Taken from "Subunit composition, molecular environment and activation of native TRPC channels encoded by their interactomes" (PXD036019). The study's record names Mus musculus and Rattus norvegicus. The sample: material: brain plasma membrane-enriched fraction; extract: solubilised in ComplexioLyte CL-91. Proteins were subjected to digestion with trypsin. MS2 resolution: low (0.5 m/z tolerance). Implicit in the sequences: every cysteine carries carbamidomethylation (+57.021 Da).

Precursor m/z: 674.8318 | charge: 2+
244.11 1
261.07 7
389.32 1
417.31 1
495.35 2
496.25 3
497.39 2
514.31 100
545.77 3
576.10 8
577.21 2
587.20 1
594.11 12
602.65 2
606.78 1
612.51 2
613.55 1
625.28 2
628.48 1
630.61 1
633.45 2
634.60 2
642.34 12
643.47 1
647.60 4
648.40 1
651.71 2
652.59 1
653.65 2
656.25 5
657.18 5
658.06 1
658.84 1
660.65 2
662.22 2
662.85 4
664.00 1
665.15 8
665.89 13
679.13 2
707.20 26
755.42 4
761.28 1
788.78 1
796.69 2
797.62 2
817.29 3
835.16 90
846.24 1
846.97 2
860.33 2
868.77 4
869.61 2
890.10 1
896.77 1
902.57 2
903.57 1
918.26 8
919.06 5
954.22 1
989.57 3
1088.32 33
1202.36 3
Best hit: [Gln->pyro-Glu]-QFTSM[Oxidation]LQPGVNK - 99%
Mods: cyclisation to pyroglutamate on the N-terminus and oxidation on M5 | Calculated mass: 1347.6493 Da | Cleavages seen: 8 of 11 | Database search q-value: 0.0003 | Measured neutral mass: 1347.649 Da | Order not shown by the fragments: Q1-F2, P8-V10
Assignments:
261.07	y2
495.35	y9++
496.25	y5-H2O
514.31	y5
545.77	y10++
576.10	b5-H2O
594.11	b5
642.34	y6
643.47	y6 isotope
665.89	parent-H2O++
707.20	b6
755.42	y7
817.29	b7-H2O
835.16	b7
902.57	y8
903.57	y8 isotope
1088.32	b10
1202.36	b11